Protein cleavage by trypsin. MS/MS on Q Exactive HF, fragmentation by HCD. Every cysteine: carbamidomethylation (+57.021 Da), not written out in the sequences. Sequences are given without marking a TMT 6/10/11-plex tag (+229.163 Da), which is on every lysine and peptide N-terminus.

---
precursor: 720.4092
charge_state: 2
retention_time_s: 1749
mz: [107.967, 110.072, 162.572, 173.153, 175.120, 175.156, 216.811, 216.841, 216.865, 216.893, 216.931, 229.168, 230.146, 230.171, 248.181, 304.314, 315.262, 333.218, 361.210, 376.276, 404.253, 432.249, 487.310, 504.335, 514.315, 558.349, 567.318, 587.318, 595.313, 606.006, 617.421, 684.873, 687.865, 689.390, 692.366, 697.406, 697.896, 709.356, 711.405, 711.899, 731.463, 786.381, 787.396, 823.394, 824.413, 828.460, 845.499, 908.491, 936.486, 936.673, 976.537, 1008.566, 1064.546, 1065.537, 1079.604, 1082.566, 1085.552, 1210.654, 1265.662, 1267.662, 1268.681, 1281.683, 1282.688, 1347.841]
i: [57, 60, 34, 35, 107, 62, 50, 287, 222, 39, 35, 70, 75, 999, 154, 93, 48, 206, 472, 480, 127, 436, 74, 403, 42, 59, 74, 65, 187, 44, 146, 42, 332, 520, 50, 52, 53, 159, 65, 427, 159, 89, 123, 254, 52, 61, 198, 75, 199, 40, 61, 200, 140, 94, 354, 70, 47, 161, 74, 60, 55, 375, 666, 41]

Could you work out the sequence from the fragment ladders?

The neutral mass is 1438.804 Da for the 2+ precursor at m/z 720.4092.

Beginning at water plus a proton (19.018), read the y ions from the C-terminus:
y1 376.276: +357.258 = K(+229.16)
y2 504.335: +128.059 = Q
y3 617.421: +113.086 = L/I
y4 731.463: +114.042 = N
y5 845.499: +114.036 = N
y6 1008.566: +163.067 = Y
y7 1079.604: +71.038 = A
Whole peptide (MH+) minus the last y ion: 360.21 = M with the terminal +229.16

From the N-terminus, the b series, with one proton (1.007) as its origin:
b1 361.210: +360.203 = M with the terminal +229.16
b2 432.249: +71.039 = A
b3 595.313: +163.064 = Y
b4 709.356: +114.043 = N
b5 823.394: +114.038 = N
b6 936.486: +113.092 = L/I
b7 1064.546: +128.060 = Q
How far from the last b ion to MH+ minus water? 357.25 = K(+229.16)

This spectrum was matched to MAYNNIQK, which has a computed mass of 1438.801 Da. The steps do not tell L from I, so the letters chosen there are not shown by the ladders.

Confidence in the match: very high
Identified fragments: 230.171 tag ion; 333.218 a1; 361.210 b1; 376.276 y1; 404.253 a2; 432.249 b2; 487.310 y2-NH3; 504.335 y2; 567.318 a3; 595.313 b3; 617.421 y3; 709.356 b4; 711.405 precursor-H2O^2; 711.899 precursor-NH3^2; 731.463 y4; 823.394 b5; 845.499 y5; 908.491 a6; 936.486 b6; 1008.566 y6; 1064.546 b7; 1079.604 y7